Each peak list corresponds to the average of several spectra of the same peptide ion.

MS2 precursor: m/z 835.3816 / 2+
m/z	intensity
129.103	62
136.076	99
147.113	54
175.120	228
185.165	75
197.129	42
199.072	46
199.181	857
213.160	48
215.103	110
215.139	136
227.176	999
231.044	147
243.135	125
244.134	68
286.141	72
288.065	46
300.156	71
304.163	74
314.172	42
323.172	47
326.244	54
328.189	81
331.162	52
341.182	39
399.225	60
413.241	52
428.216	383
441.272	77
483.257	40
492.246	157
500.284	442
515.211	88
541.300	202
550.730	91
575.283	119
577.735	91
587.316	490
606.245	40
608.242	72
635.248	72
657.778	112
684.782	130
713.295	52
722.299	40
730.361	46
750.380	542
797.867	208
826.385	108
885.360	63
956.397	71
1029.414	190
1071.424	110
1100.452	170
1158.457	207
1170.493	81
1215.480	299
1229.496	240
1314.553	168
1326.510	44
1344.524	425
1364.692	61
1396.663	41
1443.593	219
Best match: LLVDAC[Glutathione]YSPVER
Confidence: firm
Also possible: none in contention
Elemental formula: C70H112N18O25S2
Protein match: DNA-directed RNA polymerase subunit alpha (rpoA, P0A7Z4)
Taxon: Escherichia coli
Order taken from the database: P9-V10
Ions assigned:
mz,ion
136.076,immonium Y
175.120,y1
185.165,int. LV-28
197.129,int. PV
199.181,a2
213.160,int. LV
215.103,int. VD
227.176,b2
286.141,int. VDA
304.163,y2
326.244,b3
328.189,int. LVD
399.225,int. LVDA
441.272,b4
483.257,y4-17
500.284,y4
587.316,y5
606.245,y8-18^2
713.295,y10-18^2
722.299,y10^2
750.380,y6
826.385,prec-18^2
1158.457,y7
1170.493,b8
1229.496,y8
1326.510,y9-18
1344.524,y9
1443.593,y10

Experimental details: The sample derives from Escherichia coli. Tandem mass spectra were obtained by HCD.